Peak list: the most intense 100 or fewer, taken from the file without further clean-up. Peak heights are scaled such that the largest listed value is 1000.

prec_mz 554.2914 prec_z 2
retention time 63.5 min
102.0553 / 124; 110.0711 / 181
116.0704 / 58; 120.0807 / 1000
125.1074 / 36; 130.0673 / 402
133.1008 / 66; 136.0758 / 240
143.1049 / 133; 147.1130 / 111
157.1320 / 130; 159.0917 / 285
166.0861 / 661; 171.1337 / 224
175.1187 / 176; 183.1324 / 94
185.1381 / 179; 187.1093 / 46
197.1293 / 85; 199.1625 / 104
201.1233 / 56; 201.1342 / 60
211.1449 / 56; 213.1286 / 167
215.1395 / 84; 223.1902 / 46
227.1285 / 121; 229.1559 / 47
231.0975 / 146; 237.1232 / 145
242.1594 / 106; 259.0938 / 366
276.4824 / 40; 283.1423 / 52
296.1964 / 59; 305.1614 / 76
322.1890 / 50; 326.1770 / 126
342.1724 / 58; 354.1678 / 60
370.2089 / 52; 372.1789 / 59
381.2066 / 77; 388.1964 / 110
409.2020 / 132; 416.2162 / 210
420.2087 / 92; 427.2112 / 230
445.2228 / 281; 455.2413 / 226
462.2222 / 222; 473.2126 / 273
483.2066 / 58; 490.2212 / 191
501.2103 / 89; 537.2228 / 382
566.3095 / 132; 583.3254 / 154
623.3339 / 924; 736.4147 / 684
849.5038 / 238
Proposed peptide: EEILGMIFR (90%)
Molecular formula: C50H82N12O14S
Monoisotopic mass: 1106.5794 Da
Matched intensity: 36%
Backbone bonds with an ion: 6 of 8
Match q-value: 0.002
Observed mass: 1106.568 Da
Order not shown by the fragments: M6-I7
Peak assignments: 102.0553 a(1), 120.0807 immonium F, 175.1187 y(1), 231.0975 a(2), 259.0938 b(2), 305.1614 y(2)-NH3, 322.1890 y(2), 354.1678 b(3)-H2O, 372.1789 b(3), 566.3095 y(4), 623.3339 y(5), 736.4147 y(6), 849.5038 y(7)

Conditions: Digestion was done with trypsin.